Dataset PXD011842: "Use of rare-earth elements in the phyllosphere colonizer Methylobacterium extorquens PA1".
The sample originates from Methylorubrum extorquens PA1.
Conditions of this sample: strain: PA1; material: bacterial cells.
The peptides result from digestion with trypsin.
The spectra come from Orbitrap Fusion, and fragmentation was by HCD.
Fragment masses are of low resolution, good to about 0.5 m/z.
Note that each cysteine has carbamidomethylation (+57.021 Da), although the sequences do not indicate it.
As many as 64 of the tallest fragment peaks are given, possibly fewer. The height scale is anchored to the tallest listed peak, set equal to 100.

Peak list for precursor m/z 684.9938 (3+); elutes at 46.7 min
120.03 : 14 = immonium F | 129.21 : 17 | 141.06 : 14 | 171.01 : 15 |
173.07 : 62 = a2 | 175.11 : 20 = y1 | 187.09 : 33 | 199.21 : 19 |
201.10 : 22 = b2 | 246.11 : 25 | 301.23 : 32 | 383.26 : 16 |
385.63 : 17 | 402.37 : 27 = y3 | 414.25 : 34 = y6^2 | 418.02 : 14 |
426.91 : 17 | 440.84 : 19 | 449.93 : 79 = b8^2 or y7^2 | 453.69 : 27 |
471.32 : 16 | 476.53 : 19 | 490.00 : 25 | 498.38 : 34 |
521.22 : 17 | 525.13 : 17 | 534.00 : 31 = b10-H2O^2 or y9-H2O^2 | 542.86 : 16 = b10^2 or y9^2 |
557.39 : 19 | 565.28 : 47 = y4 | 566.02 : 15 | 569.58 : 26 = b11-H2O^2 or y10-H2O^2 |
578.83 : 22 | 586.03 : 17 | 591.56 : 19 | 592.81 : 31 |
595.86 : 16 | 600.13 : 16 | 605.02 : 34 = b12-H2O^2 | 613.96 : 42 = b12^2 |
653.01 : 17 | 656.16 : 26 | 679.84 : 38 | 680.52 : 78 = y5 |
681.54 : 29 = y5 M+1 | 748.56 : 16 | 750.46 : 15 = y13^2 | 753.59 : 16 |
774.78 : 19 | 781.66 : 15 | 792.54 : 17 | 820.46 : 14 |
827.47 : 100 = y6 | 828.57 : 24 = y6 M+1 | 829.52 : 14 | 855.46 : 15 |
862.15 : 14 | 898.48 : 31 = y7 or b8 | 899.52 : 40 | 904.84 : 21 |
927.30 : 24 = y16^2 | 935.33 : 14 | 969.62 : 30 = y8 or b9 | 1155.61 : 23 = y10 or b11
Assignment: SLDHTKTN[Deamidated]ADAAFDYVQR
Confidence: high, 90%
Mods: deamidation on N8